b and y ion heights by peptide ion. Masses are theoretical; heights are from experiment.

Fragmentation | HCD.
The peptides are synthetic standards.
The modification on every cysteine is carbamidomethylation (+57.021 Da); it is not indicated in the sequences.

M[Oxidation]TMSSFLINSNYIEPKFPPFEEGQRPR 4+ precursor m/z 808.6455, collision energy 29
175.119	231	y1
249.090	911	b2
272.172	151	y2
307.180	77	y5^2
380.131	335	b3
467.163	116	b4
528.948	126	y13^3
606.810	709	y10^2
680.344	169	y11^2
731.036	176	y18^3
769.050	334	y19^3
792.918	999	y13^2
806.745	410	y20^3
844.440	424	y21^3
857.439	427	y14^2
893.462	209	y22^3
913.981	452	y15^2
922.473	149	y23^3
951.484	205	y24^3
995.164	104	y25^3
995.513	385	y16^2
1052.534	177	y17^2
1096.050	254	y18^2
1153.072	523	y19^2
1209.614	300	y20^2

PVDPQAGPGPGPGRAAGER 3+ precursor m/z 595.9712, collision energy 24
175.119	13	y1
197.128	159	b2
312.155	425	b3
484.257	12	y10^2
512.768	7	y11^2
537.267	21	b5
561.294	68	y12^2
589.805	228	y13^2
608.304	47	b6
625.323	116	y14^2
665.325	17	b7
689.353	41	y15^2
737.879	999	y16^2
795.393	575	y17^2
806.397	13	b18^2
844.927	90	y18^2

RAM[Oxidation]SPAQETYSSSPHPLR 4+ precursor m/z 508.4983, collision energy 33
175.119	204	y1
188.094	35	b3^2
207.127	52	y5^3
231.610	59	b4^2
261.661	109	y4^2
280.136	190	b5^2
288.203	53	y2
310.187	258	y5^2
315.655	150	b6^2
348.514	46	y9^3
353.703	67	y6^2
375.181	147	b3
379.684	36	b7^2
385.256	835	y3
397.219	89	y7^2
440.735	399	y8^2
444.206	358	b8^2
462.213	999	b4
572.791	192	y10^2
619.367	667	y5
630.303	743	b6
637.312	101	y11^2
706.399	245	y6
755.336	22	b14^2
758.361	259	b7
793.432	325	y7
880.464	521	y8
887.404	108	b8
988.452	33	b9
1043.527	111	y9
1144.575	40	y10

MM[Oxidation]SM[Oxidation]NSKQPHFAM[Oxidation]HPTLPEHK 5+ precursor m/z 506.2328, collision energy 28
147.113	192	y1
255.637	36	y4^2
279.083	120	b2
284.172	291	y2
366.115	22	b3
402.168	45	b10^3
411.229	999	y7^2
510.267	420	y4
553.277	33	y9^2
569.568	164	b14^3
588.795	60	y10^2
602.749	62	b10^2
605.310	89	y15^3
623.351	183	y5
662.329	180	y11^2
724.399	99	y6
748.662	54	b19^3
785.319	86	b13^2
821.452	111	y7

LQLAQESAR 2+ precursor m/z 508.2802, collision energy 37
175.119	108	y1
242.150	436	b2
246.156	25	y2
295.648	7	y5^2
331.167	3	y6^2
333.188	140	y3
355.234	45	b3
426.271	3	b4
462.231	126	y4
590.289	197	y5
661.326	571	y6
774.410	999	y7
902.469	66	y8